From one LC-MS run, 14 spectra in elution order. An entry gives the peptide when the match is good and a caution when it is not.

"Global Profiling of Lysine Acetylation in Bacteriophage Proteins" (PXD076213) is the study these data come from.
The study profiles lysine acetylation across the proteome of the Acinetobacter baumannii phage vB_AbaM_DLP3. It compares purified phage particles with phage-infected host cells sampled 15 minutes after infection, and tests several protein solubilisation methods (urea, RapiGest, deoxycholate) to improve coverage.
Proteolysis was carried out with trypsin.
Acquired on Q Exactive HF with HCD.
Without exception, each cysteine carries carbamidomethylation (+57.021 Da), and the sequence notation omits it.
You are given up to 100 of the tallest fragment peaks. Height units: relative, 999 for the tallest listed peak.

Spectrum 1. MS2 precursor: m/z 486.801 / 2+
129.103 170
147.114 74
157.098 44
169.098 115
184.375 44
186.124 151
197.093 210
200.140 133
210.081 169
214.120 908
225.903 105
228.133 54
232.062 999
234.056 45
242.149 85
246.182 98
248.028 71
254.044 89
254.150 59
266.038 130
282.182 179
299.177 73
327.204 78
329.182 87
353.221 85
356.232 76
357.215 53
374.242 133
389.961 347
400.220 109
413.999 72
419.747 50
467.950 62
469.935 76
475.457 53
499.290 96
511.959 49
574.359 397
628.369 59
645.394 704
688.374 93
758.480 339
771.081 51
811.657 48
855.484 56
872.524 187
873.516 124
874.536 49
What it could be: no confident match
Some peaks fit a peptide that may have been co-isolated: VNIASIQVK, 2+, precursor 486.30. Ions: 147.114 y1, 214.120 b2, 246.182 y2, 327.204 b3, 374.242 y3, 574.359 y5, 645.394 y6, 758.480 y7, 872.524 y8

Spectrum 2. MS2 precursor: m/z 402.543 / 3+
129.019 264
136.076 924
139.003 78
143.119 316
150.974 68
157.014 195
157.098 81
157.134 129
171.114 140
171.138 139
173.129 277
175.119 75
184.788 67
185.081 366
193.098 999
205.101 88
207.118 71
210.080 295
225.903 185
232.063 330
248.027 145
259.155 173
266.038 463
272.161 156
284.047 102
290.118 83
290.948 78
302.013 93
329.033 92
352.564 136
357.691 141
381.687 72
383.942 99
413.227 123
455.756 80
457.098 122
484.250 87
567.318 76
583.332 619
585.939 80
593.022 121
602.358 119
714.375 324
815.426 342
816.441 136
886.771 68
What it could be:
1. GYGLTMGLHTR, 85%
Fragment matches: 136.076 imm(Y), 143.119 internal GL-CO, 171.114 internal GL, 175.119 y1, 193.098 a2, 207.118 y3(2+), 272.161 internal GLT, 290.118 internal TMG, 357.691 y6(2+), 413.227 y3, 455.756 y8-H2O(2+), 583.332 y5, 714.375 y6, 815.426 y7

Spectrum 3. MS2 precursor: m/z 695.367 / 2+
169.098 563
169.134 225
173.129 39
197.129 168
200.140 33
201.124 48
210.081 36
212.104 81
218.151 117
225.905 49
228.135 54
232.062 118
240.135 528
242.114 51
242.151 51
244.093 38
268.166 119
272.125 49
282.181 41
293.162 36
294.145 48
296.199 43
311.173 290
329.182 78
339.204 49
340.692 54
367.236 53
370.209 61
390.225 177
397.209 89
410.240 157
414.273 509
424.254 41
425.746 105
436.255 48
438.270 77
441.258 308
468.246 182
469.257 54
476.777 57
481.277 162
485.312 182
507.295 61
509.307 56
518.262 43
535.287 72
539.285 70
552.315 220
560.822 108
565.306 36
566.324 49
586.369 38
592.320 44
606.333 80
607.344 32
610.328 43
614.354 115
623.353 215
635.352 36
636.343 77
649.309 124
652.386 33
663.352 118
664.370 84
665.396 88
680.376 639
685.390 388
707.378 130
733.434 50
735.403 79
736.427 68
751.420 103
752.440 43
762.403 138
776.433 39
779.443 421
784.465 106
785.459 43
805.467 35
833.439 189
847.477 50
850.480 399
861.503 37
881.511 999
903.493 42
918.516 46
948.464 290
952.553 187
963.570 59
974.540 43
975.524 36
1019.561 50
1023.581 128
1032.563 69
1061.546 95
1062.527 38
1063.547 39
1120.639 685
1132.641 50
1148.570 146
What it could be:
1. AGISIDAIMQQSR, 90%
Fragment matches: 242.151 b3, 311.173 b4-H2O, 329.182 b4, 424.254 b5-H2O, 518.262 y4, 539.285 b6-H2O, 610.328 b7-H2O, 649.309 y5, 762.403 y6, 833.439 y7, 948.464 y8, 1061.546 y9, 1148.570 y10
Probable second peptide in the scan: NPVVAAAGVALPAAPVAEAPVAK, 3+, precursor 695.07. Ions: 212.104 b2, 218.151 y2, 410.240 b4, 414.273 y4, 481.277 b5, 485.312 y5, 552.315 b6, 614.354 y6, 623.353 b7, 680.376 b8, 685.390 y7, 779.443 b9, 784.465 y8, 850.480 b10, 881.511 y9, 952.553 y10, 963.570 b11, 1023.581 y11, 1120.639 y12

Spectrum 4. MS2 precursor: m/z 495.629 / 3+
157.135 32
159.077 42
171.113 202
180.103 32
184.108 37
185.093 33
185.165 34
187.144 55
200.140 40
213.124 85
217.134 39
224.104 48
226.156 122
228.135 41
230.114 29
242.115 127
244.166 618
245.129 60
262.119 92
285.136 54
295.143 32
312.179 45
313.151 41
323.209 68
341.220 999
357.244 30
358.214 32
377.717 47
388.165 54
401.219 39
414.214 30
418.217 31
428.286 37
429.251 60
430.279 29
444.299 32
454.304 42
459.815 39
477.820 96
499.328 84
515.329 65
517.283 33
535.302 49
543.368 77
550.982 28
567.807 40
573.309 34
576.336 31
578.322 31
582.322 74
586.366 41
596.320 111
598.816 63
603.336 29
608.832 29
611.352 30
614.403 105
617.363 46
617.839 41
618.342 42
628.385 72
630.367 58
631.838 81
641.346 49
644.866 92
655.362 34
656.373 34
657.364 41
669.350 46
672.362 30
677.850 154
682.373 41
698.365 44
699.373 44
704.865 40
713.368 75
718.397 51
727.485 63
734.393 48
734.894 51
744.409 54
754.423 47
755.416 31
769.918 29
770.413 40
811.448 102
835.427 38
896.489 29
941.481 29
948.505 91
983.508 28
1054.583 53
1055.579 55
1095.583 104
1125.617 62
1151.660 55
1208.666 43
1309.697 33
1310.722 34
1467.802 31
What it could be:
1. AKPFIALNMAAIPK, 98%
Fragment matches: 200.140 b2, 226.156 y2-H2O, 244.166 y2, 428.286 y4, 429.251 y8(2+), 499.328 y5, 611.352 b6-NH3, 628.385 b6, 630.367 y6, 744.409 y7

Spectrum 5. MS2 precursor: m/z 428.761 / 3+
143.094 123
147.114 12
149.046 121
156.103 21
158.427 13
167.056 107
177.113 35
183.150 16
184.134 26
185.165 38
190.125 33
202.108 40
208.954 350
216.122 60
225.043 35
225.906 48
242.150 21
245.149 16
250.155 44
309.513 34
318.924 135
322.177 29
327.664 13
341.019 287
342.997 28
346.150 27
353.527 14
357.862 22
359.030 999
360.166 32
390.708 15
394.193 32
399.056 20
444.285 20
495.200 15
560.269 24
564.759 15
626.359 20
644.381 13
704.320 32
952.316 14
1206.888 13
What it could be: unidentified

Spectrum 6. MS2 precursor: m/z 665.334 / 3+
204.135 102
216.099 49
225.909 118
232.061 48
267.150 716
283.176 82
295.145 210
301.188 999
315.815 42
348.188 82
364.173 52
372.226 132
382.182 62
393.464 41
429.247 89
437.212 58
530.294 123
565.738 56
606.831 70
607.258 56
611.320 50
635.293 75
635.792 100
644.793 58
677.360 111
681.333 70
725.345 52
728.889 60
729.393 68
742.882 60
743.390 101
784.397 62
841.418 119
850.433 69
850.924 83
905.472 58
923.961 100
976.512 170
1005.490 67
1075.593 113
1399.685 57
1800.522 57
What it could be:
1. FFNEFPM[Oxidation]TASGKAQKFK, 55%
Fragment matches: 216.099 internal ASG, 267.150 a2, 295.145 b2, 606.831 y11(2+), 728.889 y13(2+), 729.393 y13(2+) iso1, 784.397 y14-H2O(2+), 841.418 y15-H2O(2+), 850.433 y15(2+), 850.924 b15(2+), 923.961 y16(2+)

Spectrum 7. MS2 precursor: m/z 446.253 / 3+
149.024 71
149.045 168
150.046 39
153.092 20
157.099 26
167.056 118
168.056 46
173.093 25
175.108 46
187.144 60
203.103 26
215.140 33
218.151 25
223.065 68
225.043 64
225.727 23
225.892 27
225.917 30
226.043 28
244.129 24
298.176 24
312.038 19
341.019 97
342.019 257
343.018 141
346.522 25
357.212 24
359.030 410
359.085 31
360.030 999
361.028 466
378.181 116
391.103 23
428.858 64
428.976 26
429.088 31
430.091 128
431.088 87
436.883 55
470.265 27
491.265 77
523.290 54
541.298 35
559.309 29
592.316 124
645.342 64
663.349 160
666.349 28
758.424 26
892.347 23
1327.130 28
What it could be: no confident match
Some peaks fit a peptide that may have been co-isolated: TTLTAAIATICAK, 3+, precursor 445.58. Ions: 203.103 b2, 218.151 y2, 378.181 y3, 491.265 y4, 559.309 b6, 592.316 y5, 663.349 y6

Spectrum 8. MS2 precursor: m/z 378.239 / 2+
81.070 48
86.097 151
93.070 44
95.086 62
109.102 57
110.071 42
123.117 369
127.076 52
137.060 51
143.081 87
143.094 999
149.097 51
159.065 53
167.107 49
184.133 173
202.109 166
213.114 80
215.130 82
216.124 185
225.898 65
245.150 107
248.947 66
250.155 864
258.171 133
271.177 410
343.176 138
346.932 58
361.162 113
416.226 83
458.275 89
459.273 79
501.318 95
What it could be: no confident match

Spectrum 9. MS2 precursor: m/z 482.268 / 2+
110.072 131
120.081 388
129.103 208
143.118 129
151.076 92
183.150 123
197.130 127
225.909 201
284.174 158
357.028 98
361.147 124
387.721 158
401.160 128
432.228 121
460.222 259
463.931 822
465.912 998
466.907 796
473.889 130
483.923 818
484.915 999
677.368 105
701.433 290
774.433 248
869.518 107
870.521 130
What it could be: no confident match

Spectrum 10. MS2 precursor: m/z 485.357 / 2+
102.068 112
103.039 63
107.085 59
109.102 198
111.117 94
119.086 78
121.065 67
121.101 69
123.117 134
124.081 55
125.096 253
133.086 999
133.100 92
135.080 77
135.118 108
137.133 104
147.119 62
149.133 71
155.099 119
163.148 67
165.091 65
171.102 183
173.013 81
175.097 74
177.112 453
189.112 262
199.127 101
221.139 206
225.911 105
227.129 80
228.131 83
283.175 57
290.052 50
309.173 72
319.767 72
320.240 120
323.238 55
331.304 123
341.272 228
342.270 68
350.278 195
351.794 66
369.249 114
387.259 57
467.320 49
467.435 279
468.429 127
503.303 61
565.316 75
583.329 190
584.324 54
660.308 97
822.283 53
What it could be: none found

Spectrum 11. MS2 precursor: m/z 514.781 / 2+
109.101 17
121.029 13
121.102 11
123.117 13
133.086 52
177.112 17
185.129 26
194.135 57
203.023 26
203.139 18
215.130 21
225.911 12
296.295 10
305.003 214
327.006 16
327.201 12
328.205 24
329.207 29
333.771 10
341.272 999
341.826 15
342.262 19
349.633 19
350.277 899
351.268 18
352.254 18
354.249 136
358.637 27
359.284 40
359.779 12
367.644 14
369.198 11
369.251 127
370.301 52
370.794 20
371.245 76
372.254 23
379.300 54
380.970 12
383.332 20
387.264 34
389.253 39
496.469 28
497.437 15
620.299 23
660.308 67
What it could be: not identified

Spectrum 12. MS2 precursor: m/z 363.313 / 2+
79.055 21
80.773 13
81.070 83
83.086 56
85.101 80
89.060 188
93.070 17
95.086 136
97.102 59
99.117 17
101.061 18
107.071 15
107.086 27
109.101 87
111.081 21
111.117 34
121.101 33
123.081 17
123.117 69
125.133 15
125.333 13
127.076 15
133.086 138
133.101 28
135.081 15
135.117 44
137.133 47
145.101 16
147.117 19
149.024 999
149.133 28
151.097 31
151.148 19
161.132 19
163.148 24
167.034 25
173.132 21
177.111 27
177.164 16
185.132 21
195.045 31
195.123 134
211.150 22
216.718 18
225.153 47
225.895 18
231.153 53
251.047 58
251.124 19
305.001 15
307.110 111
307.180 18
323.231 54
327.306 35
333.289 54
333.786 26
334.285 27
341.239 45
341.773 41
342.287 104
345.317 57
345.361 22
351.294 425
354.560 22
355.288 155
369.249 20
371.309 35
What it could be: no reliable match

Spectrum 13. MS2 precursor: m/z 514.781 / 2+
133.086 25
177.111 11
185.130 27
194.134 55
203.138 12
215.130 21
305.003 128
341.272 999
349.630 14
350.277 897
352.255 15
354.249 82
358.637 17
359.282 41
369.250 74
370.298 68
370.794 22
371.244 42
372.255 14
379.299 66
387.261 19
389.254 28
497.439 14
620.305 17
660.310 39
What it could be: no peptide assigned

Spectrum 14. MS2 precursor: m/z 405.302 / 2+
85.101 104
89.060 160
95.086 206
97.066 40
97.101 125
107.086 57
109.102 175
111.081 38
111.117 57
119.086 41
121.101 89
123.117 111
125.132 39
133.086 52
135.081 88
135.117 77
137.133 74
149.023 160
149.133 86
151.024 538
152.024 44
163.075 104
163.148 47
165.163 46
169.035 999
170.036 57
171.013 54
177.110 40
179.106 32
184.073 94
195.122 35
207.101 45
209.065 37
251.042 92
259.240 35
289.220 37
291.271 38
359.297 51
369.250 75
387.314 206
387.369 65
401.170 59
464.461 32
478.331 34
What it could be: not identified